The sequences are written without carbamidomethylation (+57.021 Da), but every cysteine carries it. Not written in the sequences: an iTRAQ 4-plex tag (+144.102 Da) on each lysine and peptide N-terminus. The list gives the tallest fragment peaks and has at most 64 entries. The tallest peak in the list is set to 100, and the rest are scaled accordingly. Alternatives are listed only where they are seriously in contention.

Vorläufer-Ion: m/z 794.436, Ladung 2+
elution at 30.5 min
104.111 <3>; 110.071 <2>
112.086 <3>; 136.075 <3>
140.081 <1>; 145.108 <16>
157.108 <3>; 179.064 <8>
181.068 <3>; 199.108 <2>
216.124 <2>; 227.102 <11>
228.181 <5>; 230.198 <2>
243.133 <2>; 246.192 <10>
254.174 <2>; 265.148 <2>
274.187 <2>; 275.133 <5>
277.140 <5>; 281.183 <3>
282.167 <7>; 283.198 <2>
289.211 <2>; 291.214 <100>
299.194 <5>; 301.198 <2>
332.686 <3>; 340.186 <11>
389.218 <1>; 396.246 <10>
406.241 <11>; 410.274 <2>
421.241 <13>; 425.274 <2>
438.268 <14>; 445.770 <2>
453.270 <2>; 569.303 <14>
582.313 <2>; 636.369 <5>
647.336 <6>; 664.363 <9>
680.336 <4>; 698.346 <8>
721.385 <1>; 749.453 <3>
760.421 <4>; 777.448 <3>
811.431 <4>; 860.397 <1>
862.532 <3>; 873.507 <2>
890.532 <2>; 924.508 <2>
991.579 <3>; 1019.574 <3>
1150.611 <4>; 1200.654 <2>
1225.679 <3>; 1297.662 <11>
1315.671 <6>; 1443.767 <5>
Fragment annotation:
ion	m/z
y1	291.214
whole tag	145.108
y3	569.303
b2	438.268
b2-NH3	421.241
internal PEL	340.186
y2	406.241
b9	1297.662
internal PE	227.102
b4	664.363
y4	698.346
b1	282.167
b4-NH3	647.336
a4	636.369
b5-NH3	760.421
y4-H2O	680.336
y8	1150.611
y5	811.431
imm R-NH3	112.086
a6	862.532
b5	777.448
imm Y	136.075
a7	991.579
b7	1019.574
a5	749.453
y1-NH3	274.187
imm H	110.071
internal PE-CO	199.108
y6	924.508
internal PELIE	582.313
internal PELI	453.270
a2	410.274
b6-NH3	873.507
internal EL	243.133
b6	890.532
a1	254.174
b6 2+	445.770
Best match: HRPELIEYDK
Assignment confidence: very high
Mods: only the fixed ones | Molecular formula: C66[13C]6H114N18[15N]2O20 | Calculated mass: 1586.8660 Da | Explained intensity: 75% | Species: Homo sapiens | Measured neutral mass: 1586.857 Da | Stretches of unproven order: P3-E4

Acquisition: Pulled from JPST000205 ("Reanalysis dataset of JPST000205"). This sample is of Homo sapiens origin. Recorded for this sample: strain: HCT116; material: cells; health: colorectal cancer; itraq mix: metastatic clone (116, 117) vs non-metastatic parent clone (114, 115). Protease used: trypsin. MS used: LTQ Orbitrap Velos.